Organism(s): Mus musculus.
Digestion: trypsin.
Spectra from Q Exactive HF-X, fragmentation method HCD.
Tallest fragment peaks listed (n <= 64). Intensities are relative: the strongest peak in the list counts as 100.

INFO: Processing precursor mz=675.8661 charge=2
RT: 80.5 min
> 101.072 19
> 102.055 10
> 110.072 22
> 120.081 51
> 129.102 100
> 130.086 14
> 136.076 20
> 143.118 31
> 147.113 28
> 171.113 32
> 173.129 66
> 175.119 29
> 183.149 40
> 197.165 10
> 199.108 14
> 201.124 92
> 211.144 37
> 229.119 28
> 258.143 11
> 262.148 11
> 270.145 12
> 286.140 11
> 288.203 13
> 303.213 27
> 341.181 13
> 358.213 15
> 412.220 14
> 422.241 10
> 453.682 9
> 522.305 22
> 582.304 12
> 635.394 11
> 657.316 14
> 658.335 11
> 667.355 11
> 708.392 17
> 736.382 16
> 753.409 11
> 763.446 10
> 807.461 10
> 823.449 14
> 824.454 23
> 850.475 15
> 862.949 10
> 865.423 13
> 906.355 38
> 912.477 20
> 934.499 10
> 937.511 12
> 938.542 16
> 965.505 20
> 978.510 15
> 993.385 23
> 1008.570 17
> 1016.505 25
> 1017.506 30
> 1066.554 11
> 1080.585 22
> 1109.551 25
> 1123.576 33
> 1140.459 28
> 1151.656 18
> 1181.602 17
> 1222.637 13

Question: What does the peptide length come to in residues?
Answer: 10 residues in total.

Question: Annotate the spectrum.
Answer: Imm-Q at 101.07 | Imm-E at 102.06 | Imm-F at 120.08 | y1-H2O at 129.10 | y1-NH3 at 130.09 | y1 at 147.11 | y2-NH3 at 258.14 | y3 at 422.24 | precursor-NH3^2 at 667.36 | y5 at 736.38 | y6 at 865.42 | b7-NH3 at 912.48 | y7 at 978.51 | y8 at 1109.55 | y9 at 1222.64

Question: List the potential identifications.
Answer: KLMLEWQFQK [0.99]

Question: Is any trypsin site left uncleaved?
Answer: The peptide has 1, after K1.